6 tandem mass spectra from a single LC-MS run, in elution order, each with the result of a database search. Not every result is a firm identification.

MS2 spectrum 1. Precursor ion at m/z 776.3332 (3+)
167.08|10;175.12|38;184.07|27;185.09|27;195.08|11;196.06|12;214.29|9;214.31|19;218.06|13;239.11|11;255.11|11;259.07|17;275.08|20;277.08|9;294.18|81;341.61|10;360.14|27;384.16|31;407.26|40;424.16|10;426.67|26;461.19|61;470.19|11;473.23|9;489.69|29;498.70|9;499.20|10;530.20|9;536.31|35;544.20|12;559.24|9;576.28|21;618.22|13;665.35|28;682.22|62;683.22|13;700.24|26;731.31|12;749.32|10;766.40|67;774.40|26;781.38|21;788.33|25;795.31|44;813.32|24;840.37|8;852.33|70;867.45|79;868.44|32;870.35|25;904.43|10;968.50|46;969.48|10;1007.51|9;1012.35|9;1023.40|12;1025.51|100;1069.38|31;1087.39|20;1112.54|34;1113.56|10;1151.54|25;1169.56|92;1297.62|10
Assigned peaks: 294.18 = y(2), 407.26 = y(3), 536.31 = y(4), 665.35 = y(5), 277.08 = b(2), 259.07 = b(2)-H2O
Possible sequences: {"EM[Oxidation]EAHDLGC[Carbamidomethyl]GAGGGTNSEEIFK at M+2": "90%"}
Bond coverage: 5 of 21

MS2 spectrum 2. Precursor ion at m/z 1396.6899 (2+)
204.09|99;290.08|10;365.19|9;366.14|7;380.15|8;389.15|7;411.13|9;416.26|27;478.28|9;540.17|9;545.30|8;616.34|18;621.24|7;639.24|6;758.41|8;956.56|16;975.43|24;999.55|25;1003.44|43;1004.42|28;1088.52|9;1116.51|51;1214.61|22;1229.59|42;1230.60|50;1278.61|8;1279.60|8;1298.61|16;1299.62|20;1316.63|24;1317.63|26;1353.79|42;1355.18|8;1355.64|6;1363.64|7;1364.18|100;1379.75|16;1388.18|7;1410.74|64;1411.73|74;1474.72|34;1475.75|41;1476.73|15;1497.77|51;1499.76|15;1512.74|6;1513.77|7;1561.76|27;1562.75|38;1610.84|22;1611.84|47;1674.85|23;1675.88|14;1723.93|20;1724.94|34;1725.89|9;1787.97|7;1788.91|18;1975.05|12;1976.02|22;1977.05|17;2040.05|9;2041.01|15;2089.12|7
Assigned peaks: 416.26 = y(4), 545.30 = y(5), 616.34 = y(6), 758.41 = y(8), 1278.61 = y(13), 1474.72 = y(15), 1561.76 = y(16), 1674.85 = y(17), 411.13 = b(3), 540.17 = b(4), 639.24 = b(5), 1116.51 = b(10), 1229.59 = b(11), 1316.63 = b(12), 1512.74 = b(14), 1214.61 = y(13)-CH4SO, 1410.74 = y(15)-CH4SO, 1497.77 = y(16)-CH4SO, 1610.84 = y(17)-CH4SO, 1723.93 = y(18)-CH4SO, 621.24 = b(5)-H2O, 1298.61 = b(12)-H2O, 1299.62 = b(26)-H2O++, 1088.52 = a(10), 365.19 = int. LGGH, 389.15 = int. C[Carbamidomethyl]EV, 1230.60 = b(11) 13C, 1317.63 = b(12) 13C, 1411.73 = y(15)-CH4SO 13C, 1562.75 = y(16) 13C, 1611.84 = y(17)-CH4SO 13C, 1724.94 = y(18)-CH4SO 13C
Possible sequences: {"SYC[Carbamidomethyl]EVLGGHLLSPVSQSM[Oxidation]AAAAEGALR at M+2": "90%"}
Bond coverage: 11 of 26

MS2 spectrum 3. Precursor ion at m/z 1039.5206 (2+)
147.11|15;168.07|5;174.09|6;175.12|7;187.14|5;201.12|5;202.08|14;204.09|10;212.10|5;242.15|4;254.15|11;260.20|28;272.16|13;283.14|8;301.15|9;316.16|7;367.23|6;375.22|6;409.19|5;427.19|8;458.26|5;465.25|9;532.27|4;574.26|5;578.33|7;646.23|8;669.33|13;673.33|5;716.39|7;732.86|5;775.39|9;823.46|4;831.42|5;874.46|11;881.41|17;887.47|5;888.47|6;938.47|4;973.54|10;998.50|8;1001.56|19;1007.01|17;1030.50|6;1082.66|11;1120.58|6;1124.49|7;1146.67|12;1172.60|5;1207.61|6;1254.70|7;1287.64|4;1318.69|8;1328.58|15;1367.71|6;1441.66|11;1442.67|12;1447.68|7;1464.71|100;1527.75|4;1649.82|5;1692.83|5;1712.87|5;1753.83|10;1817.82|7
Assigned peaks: 147.11 = y(1), 260.20 = y(2), 375.22 = y(3), 1146.67 = y(9), 1318.69 = y(11), 716.39 = y(12)++, 831.42 = y(14)++, 938.47 = y(16)++, 202.08 = b(2), 301.15 = b(3), 646.23 = b(6), 1442.67 = b(13), 1817.82 = b(16), 458.26 = y(4)-CH4SO, 1082.66 = y(9)-CH4SO, 1254.70 = y(11)-CH4SO, 1712.87 = y(15)-CH4SO, 283.14 = b(3)-H2O, 174.09 = a(2), 1007.01 = precursor-CH4SO++, 1030.50 = precursor-NH3++
Possible sequences: {"NSVDDDIGDIRLEIM[Oxidation]DLK at M+1": "90%"}
Bond coverage: 10 of 17

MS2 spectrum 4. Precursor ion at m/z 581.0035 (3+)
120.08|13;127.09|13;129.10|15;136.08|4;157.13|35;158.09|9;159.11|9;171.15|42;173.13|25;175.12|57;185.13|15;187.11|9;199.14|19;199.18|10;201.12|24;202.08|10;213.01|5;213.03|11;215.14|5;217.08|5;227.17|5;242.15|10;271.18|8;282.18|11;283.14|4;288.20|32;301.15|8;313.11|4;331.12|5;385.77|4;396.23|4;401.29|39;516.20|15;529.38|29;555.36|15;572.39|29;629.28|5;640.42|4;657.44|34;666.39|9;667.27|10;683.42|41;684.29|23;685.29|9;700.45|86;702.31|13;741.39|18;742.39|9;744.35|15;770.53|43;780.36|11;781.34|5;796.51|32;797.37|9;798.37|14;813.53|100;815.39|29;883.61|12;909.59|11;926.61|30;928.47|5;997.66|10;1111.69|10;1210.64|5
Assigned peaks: 175.12 = y(1), 288.20 = y(2), 401.29 = y(3), 572.39 = y(4), 700.45 = y(5), 813.53 = y(6), 926.61 = y(7), 997.66 = y(8), 1111.69 = y(9), 201.12 = b(2), 744.35 = b(7), 815.39 = b(8), 928.47 = b(9), 158.09 = y(1)-NH3, 271.18 = y(2)-NH3, 555.36 = y(4)-NH3, 683.42 = y(5)-NH3, 796.51 = y(6)-NH3, 909.59 = y(7)-NH3, 282.18 = b(3)-H2O, 396.23 = b(4)-H2O, 797.37 = b(8)-H2O, 798.37 = b(8)-NH3, 173.13 = a(2), 157.13 = int. AL-CO, 159.11 = int. SV-CO, 185.13 = int. AL, 187.11 = int. SV, 199.18 = int. LL-CO, 202.08 = int. NS, 217.08 = int. SE, 227.17 = int. LL, 242.15 = int. LQ, 283.14 = int. SVN-H2O, 301.15 = int. SVN, 313.11 = int. NSE-H2O, 331.12 = int. NSE
Possible sequences: {"ISVNSENALLQK[Carbamyl]LIR": "90%"}
Bond coverage: 10 of 14
Protein's organism: Dreissena polymorpha

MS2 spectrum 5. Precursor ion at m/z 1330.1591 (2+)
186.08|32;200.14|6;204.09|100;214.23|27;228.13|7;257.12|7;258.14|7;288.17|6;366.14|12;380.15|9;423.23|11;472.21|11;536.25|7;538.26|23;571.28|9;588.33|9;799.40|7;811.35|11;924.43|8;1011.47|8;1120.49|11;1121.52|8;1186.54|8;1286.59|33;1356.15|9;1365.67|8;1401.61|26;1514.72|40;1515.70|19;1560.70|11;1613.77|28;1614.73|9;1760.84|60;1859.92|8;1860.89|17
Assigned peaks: 423.23 = y(3), 538.26 = y(4), 811.35 = y(7), 924.43 = y(8), 1011.47 = y(9), 1286.59 = y(12), 1401.61 = y(13), 1514.72 = y(14), 1613.77 = y(15), 1760.84 = y(16), 1859.92 = y(17), 472.21 = b(4), 571.28 = b(5), 799.40 = b(7), 200.14 = int. QV-CO, 228.13 = int. QV, 257.12 = int. QQ
Possible sequences: {"TNQQVDLVFVLDTSSSLSADDFTR at M+1": "90%"}
Bond coverage: 13 of 23
Protein's organism: Dreissena polymorpha

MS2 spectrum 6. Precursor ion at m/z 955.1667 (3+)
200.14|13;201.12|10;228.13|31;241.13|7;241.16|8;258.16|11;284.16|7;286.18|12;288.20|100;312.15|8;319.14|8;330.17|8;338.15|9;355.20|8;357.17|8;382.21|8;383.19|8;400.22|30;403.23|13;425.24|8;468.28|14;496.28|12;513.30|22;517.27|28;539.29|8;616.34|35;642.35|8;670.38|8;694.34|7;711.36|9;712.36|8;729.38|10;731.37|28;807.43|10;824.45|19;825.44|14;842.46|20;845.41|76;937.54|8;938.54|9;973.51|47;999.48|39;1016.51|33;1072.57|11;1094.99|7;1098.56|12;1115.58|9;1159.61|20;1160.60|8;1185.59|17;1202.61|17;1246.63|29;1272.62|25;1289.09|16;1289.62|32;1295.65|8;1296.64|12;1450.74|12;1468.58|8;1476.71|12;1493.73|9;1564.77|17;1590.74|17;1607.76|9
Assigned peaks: no ion series assigned
Possible sequences: not identified

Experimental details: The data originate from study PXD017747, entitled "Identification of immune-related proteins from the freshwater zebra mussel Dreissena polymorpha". The sample was obtained from Dreissena polymorpha. Digestion: trypsin. Instrument for these spectra: Q Exactive HF.